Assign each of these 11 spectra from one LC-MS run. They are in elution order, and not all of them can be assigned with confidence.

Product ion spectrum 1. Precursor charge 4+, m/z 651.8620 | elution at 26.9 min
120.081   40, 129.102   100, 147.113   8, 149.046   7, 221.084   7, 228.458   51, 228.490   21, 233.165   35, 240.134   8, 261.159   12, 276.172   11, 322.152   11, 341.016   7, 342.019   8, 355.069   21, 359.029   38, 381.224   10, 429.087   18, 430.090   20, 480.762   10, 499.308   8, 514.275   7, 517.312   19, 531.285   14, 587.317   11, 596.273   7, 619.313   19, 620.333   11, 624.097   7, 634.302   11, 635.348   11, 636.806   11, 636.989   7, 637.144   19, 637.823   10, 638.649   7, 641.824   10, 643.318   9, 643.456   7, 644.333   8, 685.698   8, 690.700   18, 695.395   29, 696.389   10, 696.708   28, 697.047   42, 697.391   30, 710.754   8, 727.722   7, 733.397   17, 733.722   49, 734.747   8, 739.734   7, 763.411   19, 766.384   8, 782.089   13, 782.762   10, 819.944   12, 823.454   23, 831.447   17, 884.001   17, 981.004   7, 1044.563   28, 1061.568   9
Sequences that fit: {"LFKQPSHLQTHLLTHQGTRPHK": "confident, 99%"}
Precursor error: -0.3 ppm; Backbone bonds with an ion: 11 of 21; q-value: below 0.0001; Protein: Zinc finger protein 710 (ZNF710, Q8N1W2); Observed mass: 2603.419 Da; Residues the ladder does not order: L1-F2, K3-Q4, P5-S6, L8-Q9, T10-L13, G17-R19, P20-H21
Ion assignments: 120.081 (imm. F), 129.102 (y1-H2O), 147.113 (y1), 233.165 (a2), 261.159 (b2), 322.152 (PSH internal), 381.224 (y3), 480.762 (y8^2), 499.308 (b4-H2O), 517.312 (b4), 531.285 (y9^2), 635.348 (y16^3), 695.395 (y6), 696.708 (y18^3), 697.047 (y18^3 iso1), 763.411 (y13^2), 782.089 (y20^3), 823.454 (y7), 884.001 (y15^2), 1044.563 (y18^2), 1061.568 (y9)

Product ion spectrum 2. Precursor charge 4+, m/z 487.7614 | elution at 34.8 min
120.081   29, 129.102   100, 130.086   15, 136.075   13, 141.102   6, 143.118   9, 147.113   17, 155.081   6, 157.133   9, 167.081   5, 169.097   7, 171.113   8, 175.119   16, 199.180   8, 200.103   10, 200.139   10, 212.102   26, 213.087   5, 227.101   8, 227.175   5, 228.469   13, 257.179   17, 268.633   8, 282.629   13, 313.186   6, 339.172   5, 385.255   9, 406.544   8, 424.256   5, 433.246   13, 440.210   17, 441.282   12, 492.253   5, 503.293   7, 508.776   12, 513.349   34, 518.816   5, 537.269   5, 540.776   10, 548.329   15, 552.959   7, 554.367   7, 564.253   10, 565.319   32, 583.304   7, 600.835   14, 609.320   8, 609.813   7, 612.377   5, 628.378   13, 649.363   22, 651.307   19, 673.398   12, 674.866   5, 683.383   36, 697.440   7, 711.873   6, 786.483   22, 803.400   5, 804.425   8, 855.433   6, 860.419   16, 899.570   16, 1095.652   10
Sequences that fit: {"NPDIPNPALAQREEQKK": "confident, 99%"}
Precursor error: -0.5 ppm; Backbone bonds with an ion: 8 of 16; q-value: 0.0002; Protein: SWI/SNF-related matrix-associated actin-dependent regulator of chromatin subfamily A member 1 (SMARCA1, P28370); Observed mass: 1947.016 Da; Residues the ladder does not order: N1-P2, D3-I4, A10-K16
Ion assignments: 129.102 (y1-H2O), 130.086 (y1-NH3), 147.113 (y1), 212.102 (b2), 313.186 (LAQ internal), 385.255 (y3-H2O), 433.246 (y11^3), 440.210 (b4), 508.776 (y8^2), 537.269 (b5), 565.319 (y9^2), 600.835 (y10^2), 649.363 (y11^2), 651.307 (b6)

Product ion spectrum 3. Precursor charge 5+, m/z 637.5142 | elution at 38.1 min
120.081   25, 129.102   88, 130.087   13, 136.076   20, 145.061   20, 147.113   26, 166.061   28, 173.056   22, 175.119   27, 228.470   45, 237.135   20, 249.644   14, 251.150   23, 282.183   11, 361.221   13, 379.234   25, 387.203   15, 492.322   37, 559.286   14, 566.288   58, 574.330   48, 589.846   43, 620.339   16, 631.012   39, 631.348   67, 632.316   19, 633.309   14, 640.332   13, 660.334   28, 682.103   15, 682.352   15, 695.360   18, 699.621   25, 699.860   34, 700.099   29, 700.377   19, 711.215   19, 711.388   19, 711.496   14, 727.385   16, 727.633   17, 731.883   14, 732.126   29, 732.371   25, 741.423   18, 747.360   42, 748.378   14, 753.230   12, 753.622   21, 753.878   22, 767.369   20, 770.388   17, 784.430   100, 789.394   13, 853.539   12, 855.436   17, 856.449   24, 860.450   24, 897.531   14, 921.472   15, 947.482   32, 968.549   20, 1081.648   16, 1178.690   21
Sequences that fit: {"DGSEAYRPGTTQRVPAASPSAHSISTATPDR": "fairly confident, 90%"}
Precursor error: +0.2 ppm; Backbone bonds with an ion: 8 of 30; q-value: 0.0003; Protein: Serine/threonine-protein kinase MARK1 (MARK1, Q9P0L2); Observed mass: 3182.535 Da; Residues the ladder does not order: D1-G2, S3-H22, A27-T28, P29-D30
Ion assignments: 136.076 (imm. Y), 145.061 (a2), 173.056 (b2), 175.119 (y1), 387.203 (y3), 559.286 (y5), 660.334 (y6), 747.360 (y7), 860.450 (y8), 947.482 (y9)

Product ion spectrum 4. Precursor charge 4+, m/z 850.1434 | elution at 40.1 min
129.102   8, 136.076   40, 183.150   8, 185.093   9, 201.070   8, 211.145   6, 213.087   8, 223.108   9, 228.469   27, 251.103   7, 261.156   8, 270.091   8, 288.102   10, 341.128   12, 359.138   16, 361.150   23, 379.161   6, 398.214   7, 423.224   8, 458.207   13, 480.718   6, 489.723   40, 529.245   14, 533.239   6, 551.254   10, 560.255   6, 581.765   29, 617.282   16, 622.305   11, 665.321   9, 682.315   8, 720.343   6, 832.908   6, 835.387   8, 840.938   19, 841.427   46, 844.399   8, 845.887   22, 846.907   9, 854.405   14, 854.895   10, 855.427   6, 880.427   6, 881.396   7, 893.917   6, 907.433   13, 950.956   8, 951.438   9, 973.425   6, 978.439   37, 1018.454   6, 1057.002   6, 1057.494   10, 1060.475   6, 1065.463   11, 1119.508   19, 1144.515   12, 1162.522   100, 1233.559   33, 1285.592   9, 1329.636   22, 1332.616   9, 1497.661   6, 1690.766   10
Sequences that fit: {"YSQPATSTHSPQPDPLPCSAVAPSPGSDSHHGGK": "fairly confident, 90%"}
Precursor error: +0.5 ppm; Backbone bonds with an ion: 16 of 33; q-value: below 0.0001; Protein: Homeobox protein Hox-A5 (HOXA5, P20719); Observed mass: 3396.544 Da; Residues the ladder does not order: Y1-S2, P4-H9, P11-Q12, P13-D14, P15-L16, P17-A20, G26-D28, S29-H30, G32-K34
Ion assignments: 129.102 (y1-H2O), 136.076 (imm. Y), 183.150 (PL-CO internal), 185.093 (SP internal), 201.070 (PC internal), 211.145 (PL internal), 213.087 (PD internal), 223.108 (a2), 251.103 (b2), 261.156 (y3), 270.091 (PCS-H2O internal), 288.102 (PCS internal), 359.138 (PCSA internal), 361.150 (b3-H2O), 379.161 (b3), 398.214 (y4), 423.224 (PDPL internal), 458.207 (b4-H2O), 480.718 (y10-H2O^2), 489.723 (y10^2), 529.245 (b5-H2O), 533.239 (y11^2), 581.765 (y12^2), 617.282 (y13^2), 622.305 (y6), 845.887 (y18^2), 854.405 (b16^2), 881.396 (y9), 893.917 (b17-H2O^2), 950.956 (y20^2), 973.425 (b9), 978.439 (y10), 1057.002 (y22^2), 1060.475 (b10), 1065.463 (y11), 1144.515 (y12-H2O), 1162.522 (y12), 1233.559 (y13), 1285.592 (b12), 1332.616 (y14), 1497.661 (b14), 1690.766 (y18)

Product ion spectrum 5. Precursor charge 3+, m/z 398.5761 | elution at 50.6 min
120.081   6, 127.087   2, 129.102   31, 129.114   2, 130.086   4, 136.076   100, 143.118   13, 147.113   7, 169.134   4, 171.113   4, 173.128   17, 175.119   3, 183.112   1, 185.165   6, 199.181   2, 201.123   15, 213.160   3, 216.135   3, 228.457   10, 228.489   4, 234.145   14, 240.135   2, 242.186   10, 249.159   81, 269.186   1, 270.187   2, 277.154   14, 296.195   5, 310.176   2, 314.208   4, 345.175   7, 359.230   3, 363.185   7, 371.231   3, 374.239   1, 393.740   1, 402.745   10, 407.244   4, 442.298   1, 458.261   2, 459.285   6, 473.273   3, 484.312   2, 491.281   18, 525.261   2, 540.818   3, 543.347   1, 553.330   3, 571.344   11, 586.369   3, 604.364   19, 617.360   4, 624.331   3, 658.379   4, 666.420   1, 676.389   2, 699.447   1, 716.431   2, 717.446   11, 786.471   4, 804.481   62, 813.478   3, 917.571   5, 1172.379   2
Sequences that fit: {"IYISLLKESK": "confident, 99%"}
Precursor error: -0.2 ppm; Backbone bonds with an ion: 9 of 9; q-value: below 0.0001; Protein: Catenin delta-1 (CTNND1, O60716); Observed mass: 1192.706 Da; Residues the ladder does not order: none
Ion assignments: 129.102 (y1-H2O), 130.086 (y1-NH3), 136.076 (imm. Y), 147.113 (y1), 173.128 (IS-CO internal), 183.112 (IS-H2O internal), 201.123 (IS internal), 216.135 (y2-H2O), 234.145 (y2), 242.186 (LK internal), 249.159 (a2), 277.154 (b2), 296.195 (ISL-H2O internal), 314.208 (ISL internal), 345.175 (y3-H2O), 359.230 (y6^2), 363.185 (y3), 371.231 (LKE internal), 393.740 (y7-H2O^2), 402.745 (y7^2), 458.261 (LKES internal), 459.285 (y8^2), 473.273 (y4-H2O), 484.312 (LLKE internal), 491.281 (y4), 540.818 (y9^2), 604.364 (y5), 699.447 (y6-H2O), 717.446 (y6), 786.471 (y7-H2O), 804.481 (y7), 917.571 (y8)

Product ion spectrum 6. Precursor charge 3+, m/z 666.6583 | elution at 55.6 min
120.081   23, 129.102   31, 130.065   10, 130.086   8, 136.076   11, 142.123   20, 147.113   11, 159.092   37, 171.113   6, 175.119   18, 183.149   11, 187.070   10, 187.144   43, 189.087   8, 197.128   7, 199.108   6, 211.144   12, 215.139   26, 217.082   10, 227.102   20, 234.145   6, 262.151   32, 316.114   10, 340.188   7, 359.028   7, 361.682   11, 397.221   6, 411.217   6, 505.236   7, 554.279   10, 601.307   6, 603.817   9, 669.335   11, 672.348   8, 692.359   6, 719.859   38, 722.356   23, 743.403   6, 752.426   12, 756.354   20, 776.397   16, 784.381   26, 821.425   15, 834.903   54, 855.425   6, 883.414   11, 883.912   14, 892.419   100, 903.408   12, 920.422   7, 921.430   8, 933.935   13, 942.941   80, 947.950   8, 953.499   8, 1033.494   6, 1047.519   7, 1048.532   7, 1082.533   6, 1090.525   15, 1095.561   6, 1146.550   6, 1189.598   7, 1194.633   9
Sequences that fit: {"ITDTETMVGIRFENESR": "confident, 99%"}
Precursor error: +0.3 ppm; Backbone bonds with an ion: 11 of 16; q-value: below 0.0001; Protein: Sentrin-specific protease 2 (SENP2, Q9HC62); Observed mass: 1996.953 Da; Residues the ladder does not order: G9-E13, N14-E15
Ion assignments: 120.081 (imm. F), 171.113 (GI internal), 175.119 (y1), 187.144 (a2), 189.087 (TD-CO internal), 197.128 (b2-H2O), 215.139 (b2), 217.082 (TD internal), 262.151 (y2), 505.236 (y4), 554.279 (y9^2), 603.817 (y10^2), 669.335 (y11^2), 719.859 (y12^2), 784.381 (y13^2), 834.903 (y14^2), 883.414 (y15-H2O^2), 883.912 (y15-NH3^2), 892.419 (y15^2), 920.422 (y7-NH3), 921.430 (y7-NH3 iso1), 933.935 (y16-H2O^2), 942.941 (y16^2), 1090.525 (y9-NH3), 1189.598 (y10-NH3)

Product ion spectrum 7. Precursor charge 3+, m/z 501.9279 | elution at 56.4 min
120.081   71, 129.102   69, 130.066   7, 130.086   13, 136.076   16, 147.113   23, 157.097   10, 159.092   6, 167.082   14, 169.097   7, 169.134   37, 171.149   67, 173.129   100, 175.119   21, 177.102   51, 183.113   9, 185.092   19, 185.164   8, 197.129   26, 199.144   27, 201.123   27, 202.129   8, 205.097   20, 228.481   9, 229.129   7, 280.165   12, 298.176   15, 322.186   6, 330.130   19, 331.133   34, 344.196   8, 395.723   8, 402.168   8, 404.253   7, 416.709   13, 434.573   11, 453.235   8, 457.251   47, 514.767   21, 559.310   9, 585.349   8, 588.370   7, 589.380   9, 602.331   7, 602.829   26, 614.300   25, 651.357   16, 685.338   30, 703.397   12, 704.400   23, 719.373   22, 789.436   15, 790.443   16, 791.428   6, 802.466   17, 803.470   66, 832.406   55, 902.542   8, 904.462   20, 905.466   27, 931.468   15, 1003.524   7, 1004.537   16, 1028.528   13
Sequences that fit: {"GFLSAPVFAGTHSGR": "confident, 99%"}
Precursor error: -0.8 ppm; Backbone bonds with an ion: 7 of 14; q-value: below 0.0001; Protein: Homeobox protein Hox-D13 (HOXD13, P35453); Observed mass: 1502.762 Da; Residues the ladder does not order: G1-F2, L3-A5, G10-G14
Ion assignments: 120.081 (imm. F), 175.119 (y1), 177.102 (a2), 205.097 (b2), 344.196 (PVF internal), 416.709 (y8^2), 514.767 (y10^2), 614.300 (y6), 685.338 (y7), 832.406 (y8), 931.468 (y9), 1028.528 (y10)
Looks chimeric with: VVVDALSGLK (2+), giving 147.113 (y1), 199.144 (b2), 404.253 (y4), 588.370 (y6), 703.397 (y7), 802.466 (y8)

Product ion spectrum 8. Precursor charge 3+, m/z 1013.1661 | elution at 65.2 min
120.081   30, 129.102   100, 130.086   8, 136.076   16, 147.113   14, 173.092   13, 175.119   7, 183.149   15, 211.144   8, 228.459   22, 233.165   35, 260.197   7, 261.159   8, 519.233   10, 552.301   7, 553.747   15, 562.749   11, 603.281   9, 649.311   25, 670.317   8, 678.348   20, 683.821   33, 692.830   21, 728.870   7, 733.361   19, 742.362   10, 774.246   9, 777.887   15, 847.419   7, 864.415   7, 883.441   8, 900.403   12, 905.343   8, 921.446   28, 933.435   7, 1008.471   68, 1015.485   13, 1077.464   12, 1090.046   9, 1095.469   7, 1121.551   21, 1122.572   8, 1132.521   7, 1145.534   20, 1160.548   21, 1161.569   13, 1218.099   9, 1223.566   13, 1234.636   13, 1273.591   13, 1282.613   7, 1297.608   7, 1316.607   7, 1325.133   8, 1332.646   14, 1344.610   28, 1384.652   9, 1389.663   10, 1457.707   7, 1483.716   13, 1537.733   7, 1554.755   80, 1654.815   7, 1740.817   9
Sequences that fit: {"FLKGQDEDQVHSVPIAQMGNYQEYLK": "confident, 99%"}
Precursor error: +3.7 ppm; Backbone bonds with an ion: 14 of 25; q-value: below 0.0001; Protein: Integrator complex subunit 6 (INTS6, Q9UL03); Observed mass: 3036.476 Da; Residues the ladder does not order: F1-L2, G4-D8, Q9-V10, M18-Q22, E23-Y24
Ion assignments: 120.081 (imm. F), 129.102 (y1-H2O), 130.086 (y1-NH3), 136.076 (imm. Y), 147.113 (y1), 183.149 (PI-CO internal), 211.144 (PI internal), 233.165 (a2), 260.197 (y2), 261.159 (b2), 552.301 (y4), 649.311 (b11^2), 683.821 (b12-H2O^2), 692.830 (b12^2), 733.361 (b13-H2O^2), 742.362 (b13^2), 777.887 (y13^2), 847.419 (b15^2), 933.435 (b8), 1145.534 (y9), 1160.548 (b10), 1223.566 (y21-H2O^2), 1273.591 (y10), 1297.608 (b11), 1316.607 (y23-NH3^2), 1325.133 (y23^2), 1344.610 (y11), 1384.652 (b12), 1389.663 (b24^2), 1457.707 (y12), 1483.716 (b13), 1537.733 (y13-NH3), 1554.755 (y13)

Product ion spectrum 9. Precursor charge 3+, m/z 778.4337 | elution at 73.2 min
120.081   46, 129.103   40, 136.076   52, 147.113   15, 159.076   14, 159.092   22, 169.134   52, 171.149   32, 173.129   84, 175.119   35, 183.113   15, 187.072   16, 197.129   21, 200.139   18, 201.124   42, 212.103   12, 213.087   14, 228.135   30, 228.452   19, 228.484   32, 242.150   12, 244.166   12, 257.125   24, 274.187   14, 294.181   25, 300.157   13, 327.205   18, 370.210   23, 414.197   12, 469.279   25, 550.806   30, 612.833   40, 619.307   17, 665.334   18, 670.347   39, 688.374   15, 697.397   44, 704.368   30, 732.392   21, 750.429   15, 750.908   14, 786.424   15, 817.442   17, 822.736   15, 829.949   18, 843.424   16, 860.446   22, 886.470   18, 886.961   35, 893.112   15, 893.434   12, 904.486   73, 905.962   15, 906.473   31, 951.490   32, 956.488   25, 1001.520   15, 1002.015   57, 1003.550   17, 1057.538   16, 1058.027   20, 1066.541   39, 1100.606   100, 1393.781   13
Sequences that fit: {"AANIVIQTEPPVPVSINSNITR": "fairly confident, 90%"}
Precursor error: +1.8 ppm; Backbone bonds with an ion: 9 of 21; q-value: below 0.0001; Protein: RNA-binding protein 27 (RBM27, Q9P2N5); Observed mass: 2332.279 Da; Residues the ladder does not order: A1-N3, I6-E9, P10-V12, S15-I16, N17-T21
Ion assignments: 175.119 (y1), 257.125 (b3), 294.181 (PPV internal), 327.205 (NIV internal), 370.210 (b4), 469.279 (b5), 550.806 (y10^2), 697.397 (y13^2), 704.368 (y6), 886.470 (y8-H2O), 904.486 (y8), 1003.550 (y9), 1100.606 (y10), 1393.781 (y13)

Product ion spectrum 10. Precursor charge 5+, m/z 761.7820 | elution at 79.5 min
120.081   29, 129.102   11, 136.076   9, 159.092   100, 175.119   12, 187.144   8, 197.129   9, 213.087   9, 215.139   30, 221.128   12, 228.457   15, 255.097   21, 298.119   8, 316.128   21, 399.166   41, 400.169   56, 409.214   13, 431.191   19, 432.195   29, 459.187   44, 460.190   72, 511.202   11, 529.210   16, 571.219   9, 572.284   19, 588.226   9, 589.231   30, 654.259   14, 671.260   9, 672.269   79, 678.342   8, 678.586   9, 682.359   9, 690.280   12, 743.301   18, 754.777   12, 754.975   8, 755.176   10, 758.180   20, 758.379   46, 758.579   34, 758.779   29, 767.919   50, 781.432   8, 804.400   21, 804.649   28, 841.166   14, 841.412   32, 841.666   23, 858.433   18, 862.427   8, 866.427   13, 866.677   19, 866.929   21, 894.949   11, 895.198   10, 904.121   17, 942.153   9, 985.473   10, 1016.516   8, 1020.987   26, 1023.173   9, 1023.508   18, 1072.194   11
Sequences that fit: {"QTLTFFDELHNVGRDHGTSDFRESLVSLVQNSR": "tentative, 60%"}
Observed mass: 3803.874 Da
Ion assignments: 120.081 (imm. F), 175.119 (y1), 213.087 (b2-NH3), 758.180 (prec-H2O^5), 758.379 (prec-NH3^5), 758.579 (prec-NH3^5 iso1), 758.779 (prec-NH3^5 iso2), 767.919 (y13^2), 858.433 (y23^3), 904.121 (y24^3), 1016.516 (y18^2), 1023.173 (y27^3), 1023.508 (y27^3 iso1), 1072.194 (y28^3)

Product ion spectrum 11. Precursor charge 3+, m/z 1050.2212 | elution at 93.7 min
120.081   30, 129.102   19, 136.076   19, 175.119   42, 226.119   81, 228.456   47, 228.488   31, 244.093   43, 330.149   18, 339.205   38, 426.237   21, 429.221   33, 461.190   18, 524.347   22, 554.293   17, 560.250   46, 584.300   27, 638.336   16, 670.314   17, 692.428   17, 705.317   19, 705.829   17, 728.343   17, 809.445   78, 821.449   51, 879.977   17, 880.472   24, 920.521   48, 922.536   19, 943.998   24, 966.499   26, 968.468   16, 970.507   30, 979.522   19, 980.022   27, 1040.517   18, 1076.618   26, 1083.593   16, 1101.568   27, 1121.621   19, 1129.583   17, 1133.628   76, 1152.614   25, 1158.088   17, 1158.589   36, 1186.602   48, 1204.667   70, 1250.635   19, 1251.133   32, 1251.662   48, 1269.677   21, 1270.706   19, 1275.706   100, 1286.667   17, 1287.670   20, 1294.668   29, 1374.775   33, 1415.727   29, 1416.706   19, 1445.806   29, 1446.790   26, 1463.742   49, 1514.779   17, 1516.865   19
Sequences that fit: {"LLQNILDAGFQMPTPIQM[Oxidation]QAIPVMLHGR": "tentative, 40%", "LLQNILDAGFQM[Oxidation]PTPIQMQAIPVMLHGR": "doubtful, 20%"}
The site of the modification is ambiguous.
Observed mass: 3147.642 Da
Ion assignments (best match): 120.081 (imm. F), 175.119 (y1), 809.445 (y7), 920.521 (b9-H2O), 922.536 (y8), 1121.621 (y10), 1204.667 (y11-CH4SO), 1445.806 (y13-CH4SO)

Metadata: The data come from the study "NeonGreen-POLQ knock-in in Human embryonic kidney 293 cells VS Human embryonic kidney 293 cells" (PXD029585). The analysed material came from Homo sapiens. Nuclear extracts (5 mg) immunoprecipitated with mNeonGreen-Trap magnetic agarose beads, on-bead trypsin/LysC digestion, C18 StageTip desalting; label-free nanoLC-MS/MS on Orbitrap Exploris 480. The sample: strain: HEK-293T; material: nuclear extract; extract: mNeonGreen-Trap immunoprecipitation. Cleavage enzyme: trypsin. Precursors were fragmented using HCD; instrument: Orbitrap Exploris 480.